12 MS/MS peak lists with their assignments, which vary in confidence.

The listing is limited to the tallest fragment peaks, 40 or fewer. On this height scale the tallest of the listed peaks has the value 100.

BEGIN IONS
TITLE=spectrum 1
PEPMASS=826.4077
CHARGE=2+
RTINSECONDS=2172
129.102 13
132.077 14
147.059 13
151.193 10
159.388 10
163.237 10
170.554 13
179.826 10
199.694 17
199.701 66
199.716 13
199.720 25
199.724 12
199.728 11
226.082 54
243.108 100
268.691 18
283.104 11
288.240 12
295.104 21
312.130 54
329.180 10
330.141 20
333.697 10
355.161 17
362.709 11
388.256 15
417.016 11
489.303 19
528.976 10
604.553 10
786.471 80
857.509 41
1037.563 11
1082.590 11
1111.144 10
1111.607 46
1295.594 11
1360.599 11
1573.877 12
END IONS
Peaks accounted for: 129.102: y1-18, 226.082: b2-17, 243.108: b2, 312.130: b3-18, 329.180: internal QSL, 330.141: b3, 388.256: y4, 489.303: y5, 786.471: y8, 857.509: y9, 1111.607: y12-98
What it could be:
1. NQSLGQS[+79.9663]APSLTAGLK	0.90

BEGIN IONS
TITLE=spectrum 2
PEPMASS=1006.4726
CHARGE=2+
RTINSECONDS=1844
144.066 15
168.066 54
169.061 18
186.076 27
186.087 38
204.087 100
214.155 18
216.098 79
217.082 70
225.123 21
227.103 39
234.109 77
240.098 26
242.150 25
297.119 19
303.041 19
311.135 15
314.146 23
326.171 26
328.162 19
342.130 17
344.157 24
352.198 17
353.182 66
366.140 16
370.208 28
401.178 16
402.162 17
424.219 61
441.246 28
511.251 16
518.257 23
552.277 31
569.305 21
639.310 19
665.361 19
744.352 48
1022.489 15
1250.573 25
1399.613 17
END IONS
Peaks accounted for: 186.087: internal GQ, 214.155: a2, 216.098: y2-18, 217.082: y2-17, 225.123: b2-17, 227.103: internal PE, 234.109: y2, 242.150: b2, 314.146: internal GQQ, 326.171: internal PEV, 328.162: internal QAQ, 342.130: internal DPE, 344.157: y3-18, 352.198: b3-18, 353.182: b3-17, 370.208: b3, 401.178: y4-18, 402.162: y4-17, 424.219: b4-17, 441.246: b4, 511.251: internal PEVGQ, 518.257: y5, 552.277: b5-17, 569.305: b5, 639.310: internal PEVGQQ, 665.361: b6-17, 744.352: y7, 1022.489: b9-17, 1250.573: b11-18
What it could be:
1. QLQAQIDNQNDPEVGQQS	0.90

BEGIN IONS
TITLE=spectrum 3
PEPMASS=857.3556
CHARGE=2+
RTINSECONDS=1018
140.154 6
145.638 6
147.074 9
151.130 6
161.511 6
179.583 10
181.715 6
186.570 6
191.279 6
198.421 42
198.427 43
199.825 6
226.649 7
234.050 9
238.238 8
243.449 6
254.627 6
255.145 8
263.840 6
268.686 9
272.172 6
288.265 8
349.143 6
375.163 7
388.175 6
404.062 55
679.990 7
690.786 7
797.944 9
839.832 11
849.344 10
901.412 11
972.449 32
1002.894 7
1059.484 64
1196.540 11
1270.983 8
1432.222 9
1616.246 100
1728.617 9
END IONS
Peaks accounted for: 255.145: y2-17, 272.172: y2, 901.412: y8, 972.449: y9, 1059.484: y10, 1196.540: y11
What it could be:
1. ENNC[+57.0215]HSAENNSNAPR	0.90

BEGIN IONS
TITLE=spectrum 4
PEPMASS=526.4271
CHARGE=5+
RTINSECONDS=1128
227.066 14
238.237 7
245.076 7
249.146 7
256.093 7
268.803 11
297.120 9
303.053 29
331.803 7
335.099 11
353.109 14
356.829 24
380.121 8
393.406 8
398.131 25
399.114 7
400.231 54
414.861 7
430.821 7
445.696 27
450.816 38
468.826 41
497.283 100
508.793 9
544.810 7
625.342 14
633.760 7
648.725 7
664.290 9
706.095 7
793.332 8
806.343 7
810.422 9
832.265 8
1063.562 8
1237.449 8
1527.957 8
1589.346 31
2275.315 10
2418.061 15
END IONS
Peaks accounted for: 227.066: b2-18, 245.076: b2, 249.146: y4^2+, 398.131: b4-18, 399.114: b4-17, 400.231: y3, 497.283: y4, 625.342: y5, 810.422: y7
What it could be:
1. EDGNEEDKENQGDETQGQQPPQR	0.60

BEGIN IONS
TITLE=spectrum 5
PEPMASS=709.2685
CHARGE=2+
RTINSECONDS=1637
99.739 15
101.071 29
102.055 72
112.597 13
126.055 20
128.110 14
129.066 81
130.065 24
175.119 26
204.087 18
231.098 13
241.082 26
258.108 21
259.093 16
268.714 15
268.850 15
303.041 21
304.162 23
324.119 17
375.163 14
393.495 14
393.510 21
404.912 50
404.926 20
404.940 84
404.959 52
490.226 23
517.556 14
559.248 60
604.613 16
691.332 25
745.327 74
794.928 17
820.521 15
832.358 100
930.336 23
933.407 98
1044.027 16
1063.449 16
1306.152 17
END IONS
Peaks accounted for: 101.071: a2, 102.055: imm E, 129.066: b2, 175.119: y1, 231.098: internal ET, 241.082: internal EE-18, 258.108: b3, 259.093: internal EE, 304.162: y2, 490.226: y4, 559.248: y5-98, 745.327: y6-98, 832.358: y7-98, 930.336: y7, 933.407: y8-98
What it could be:
1. GAEETSWS[+79.9663]GEER	0.99

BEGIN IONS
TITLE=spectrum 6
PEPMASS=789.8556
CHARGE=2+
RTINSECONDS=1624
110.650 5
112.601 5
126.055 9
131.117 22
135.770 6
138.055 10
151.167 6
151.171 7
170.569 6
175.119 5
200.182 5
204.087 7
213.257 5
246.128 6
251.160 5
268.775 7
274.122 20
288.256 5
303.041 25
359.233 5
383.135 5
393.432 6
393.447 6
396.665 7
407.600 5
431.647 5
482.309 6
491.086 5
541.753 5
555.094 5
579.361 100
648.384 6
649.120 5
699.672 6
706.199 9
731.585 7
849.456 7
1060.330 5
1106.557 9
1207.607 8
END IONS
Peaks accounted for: 175.119: y1, 246.128: a2, 274.122: b2, 482.309: y4, 579.361: y5, 648.384: y6-98, 849.456: y8-98, 1106.557: y10-98, 1207.607: y11-98
What it could be:
1. IC[+57.0215]TEQSNS[+79.9663]PPPIR	0.90
2. IC[+57.0215]TEQS[+79.9663]NSPPPIR	0.10
These differ only in where the modification sits.

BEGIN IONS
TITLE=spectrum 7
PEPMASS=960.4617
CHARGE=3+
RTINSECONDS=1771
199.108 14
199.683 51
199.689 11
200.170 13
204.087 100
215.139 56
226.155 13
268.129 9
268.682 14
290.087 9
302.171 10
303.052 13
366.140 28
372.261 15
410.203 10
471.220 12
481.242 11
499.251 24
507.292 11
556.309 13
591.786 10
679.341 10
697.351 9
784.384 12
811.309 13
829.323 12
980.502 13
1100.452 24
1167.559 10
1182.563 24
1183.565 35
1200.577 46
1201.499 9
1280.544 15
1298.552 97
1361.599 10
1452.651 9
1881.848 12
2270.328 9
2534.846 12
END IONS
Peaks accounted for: 215.139: b2, 302.171: b3, 372.261: y3, 471.220: internal PTSQG, 499.251: internal PASATA, 980.502: b11-18, 1100.452: y9, 1200.577: y11-98, 1201.499: y10, 1280.544: y11-18, 1298.552: y11, 1881.848: y17
What it could be:
1. TLSPTPASATAPTSQGIPTSDEEST[+79.9663]PKK	0.50
2. TLSPTPASATAPTSQGIPTSDEES[+79.9663]TPKK	0.30
3. TLSPTPASATAPTSQGIPTS[+79.9663]DEESTPKK	0.10
These differ only in where the modification sits.

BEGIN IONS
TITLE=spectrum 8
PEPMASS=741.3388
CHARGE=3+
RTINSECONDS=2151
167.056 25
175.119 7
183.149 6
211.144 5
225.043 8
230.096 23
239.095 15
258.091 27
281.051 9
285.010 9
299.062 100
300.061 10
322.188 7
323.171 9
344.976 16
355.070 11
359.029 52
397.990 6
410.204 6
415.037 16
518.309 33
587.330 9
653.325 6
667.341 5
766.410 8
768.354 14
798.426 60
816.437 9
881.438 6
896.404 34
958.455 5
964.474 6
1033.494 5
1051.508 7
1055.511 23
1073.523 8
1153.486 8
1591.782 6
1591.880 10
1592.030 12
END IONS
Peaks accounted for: 175.119: y1, 183.149: a2, 211.144: b2, 322.188: y2, 323.171: internal PPQ, 410.204: internal PPQS, 518.309: y4, 587.330: y5-98, 667.341: b7, 766.410: b8, 798.426: y7-98, 881.438: b9, 896.404: y7, 958.455: y8-98, 964.474: b10-18, 1051.508: b11-18, 1055.511: y9-98, 1153.486: y9
What it could be:
1. LPPQSSGVDTSPC[+57.0215]PNS[+79.9663]PVFR	0.99

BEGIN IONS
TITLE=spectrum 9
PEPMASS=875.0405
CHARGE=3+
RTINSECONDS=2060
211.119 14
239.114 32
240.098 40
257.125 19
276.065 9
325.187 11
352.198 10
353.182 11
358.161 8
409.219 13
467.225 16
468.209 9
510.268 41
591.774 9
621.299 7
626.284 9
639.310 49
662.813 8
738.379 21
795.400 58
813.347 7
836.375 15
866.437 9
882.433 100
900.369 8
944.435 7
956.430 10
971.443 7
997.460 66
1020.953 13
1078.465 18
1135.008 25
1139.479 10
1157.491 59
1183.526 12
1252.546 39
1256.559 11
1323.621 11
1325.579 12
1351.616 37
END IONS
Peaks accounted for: 239.114: b2-18, 240.098: b2-17, 257.125: b2, 276.065: internal C[+57.0215]D, 352.198: b3-18, 353.182: b3-17, 358.161: internal IDE, 409.219: y3, 467.225: b4-18, 468.209: b4-17, 510.268: y4, 591.774: b10-18^2+, 621.299: y5-18, 639.310: y5, 738.379: y6, 795.400: y7, 866.437: b7-17, 882.433: y8, 956.430: y17-98^2+, 997.460: y9, 1020.953: y18-98^2+, 1078.465: y19-98^2+, 1135.008: y20-98^2+, 1139.479: y10-18, 1157.491: y10, 1183.526: b10-17, 1256.559: y11, 1325.579: y12-98
What it could be:
1. QQIDELRDSDS[+79.9663]VC[+57.0215]DSGVETSFR	0.65
2. QQIDELRDS[+79.9663]DSVC[+57.0215]DSGVETSFR	0.30
These differ only in where the modification sits.

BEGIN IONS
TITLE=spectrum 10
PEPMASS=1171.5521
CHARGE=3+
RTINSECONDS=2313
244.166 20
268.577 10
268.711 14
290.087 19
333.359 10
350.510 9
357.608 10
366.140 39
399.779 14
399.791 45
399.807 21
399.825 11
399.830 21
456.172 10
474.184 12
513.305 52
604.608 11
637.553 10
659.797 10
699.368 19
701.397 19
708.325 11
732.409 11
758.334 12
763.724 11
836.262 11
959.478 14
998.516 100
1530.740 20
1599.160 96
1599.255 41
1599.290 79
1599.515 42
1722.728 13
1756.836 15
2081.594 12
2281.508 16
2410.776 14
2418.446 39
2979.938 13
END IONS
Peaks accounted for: 244.166: y2, 456.172: b4-18, 474.184: b4, 513.305: y5, 699.368: y7, 998.516: y10, 1530.740: y15
What it could be:
1. SQEELSPS[+79.9663]PPLLNPSTPQSTESQPTTGEPATPK	0.25
2. SQEELS[+79.9663]PSPPLLNPSTPQSTESQPTTGEPATPK	0.20
3. SQEELSPSPPLLNPST[+79.9663]PQSTESQPTTGEPATPK	0.05
These differ only in where the modification sits.

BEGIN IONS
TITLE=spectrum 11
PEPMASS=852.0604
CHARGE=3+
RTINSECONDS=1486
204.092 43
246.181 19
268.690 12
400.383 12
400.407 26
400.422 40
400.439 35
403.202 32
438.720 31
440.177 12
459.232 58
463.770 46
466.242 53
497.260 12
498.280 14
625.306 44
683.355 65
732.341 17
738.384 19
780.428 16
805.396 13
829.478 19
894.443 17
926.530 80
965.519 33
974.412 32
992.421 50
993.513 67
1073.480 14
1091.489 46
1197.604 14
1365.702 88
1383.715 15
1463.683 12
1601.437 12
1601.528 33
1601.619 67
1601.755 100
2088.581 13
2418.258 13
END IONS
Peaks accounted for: 246.181: y2, 459.232: b4, 463.770: y8^2+, 497.260: b10-98^2+, 498.280: y9-98^2+, 625.306: b6-98, 683.355: y13-98^2+, 732.341: y13^2+, 829.478: y7, 894.443: b9-98, 926.530: y8, 974.412: b9-18, 992.421: b9, 993.513: b10-98, 1073.480: b10-18, 1091.489: b10, 1197.604: y11-98, 1365.702: y13-98, 1463.683: y13
What it could be:
1. RSSQPS[+79.9663]PTAVPASDS[+79.9663]PPTKQEVK	0.90

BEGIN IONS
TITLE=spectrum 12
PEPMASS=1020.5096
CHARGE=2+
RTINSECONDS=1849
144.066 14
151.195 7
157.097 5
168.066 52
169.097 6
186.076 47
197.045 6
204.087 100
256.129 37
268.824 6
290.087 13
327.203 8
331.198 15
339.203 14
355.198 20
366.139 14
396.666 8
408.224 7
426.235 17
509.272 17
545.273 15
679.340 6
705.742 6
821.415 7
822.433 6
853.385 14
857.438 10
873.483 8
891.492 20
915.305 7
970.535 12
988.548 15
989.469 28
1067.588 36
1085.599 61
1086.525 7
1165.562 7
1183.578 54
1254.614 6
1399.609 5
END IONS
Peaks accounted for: 157.097: a2, 169.097: internal PA, 256.129: b3, 327.203: a4, 331.198: y3, 339.203: internal PAVA, 355.198: b4, 408.224: b5-18, 426.235: b5, 509.272: b6-18, 857.438: b10, 891.492: y9-98, 988.548: y10-98, 989.469: y9, 1085.599: y11-98, 1086.525: y10, 1165.562: y11-18, 1183.578: y11, 1254.614: y12
What it could be:
1. SPAVATSTAAPPPPSS[+79.9663]PLPSK	0.70
2. SPAVATSTAAPPPPS[+79.9663]SPLPSK	0.20
These differ only in where the modification sits.

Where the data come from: The sample analysed here came from Homo sapiens. Anti-HA immunoprecipitation of HA-RelA from U2OS lysates, trypsin digestion, TiO2 phosphopeptide enrichment; nanoLC C18 80 min gradient on Q Exactive HF, DDA top 10; Progenesis QI label-free, MASCOT/Proteome Discoverer search. Experimental condition: strain: U2OS expressing HA-RelA; material: HA-RelA immunoprecipitate from cell lysate; genotype: stable HA-RelA expression; extract: TiO2 phosphopeptide enrichment; medium: DMEM with 10% fetal bovine serum. Cleavage enzyme: trypsin. Fragmentation was carried out by CID, with Q Exactive HF as the instrument.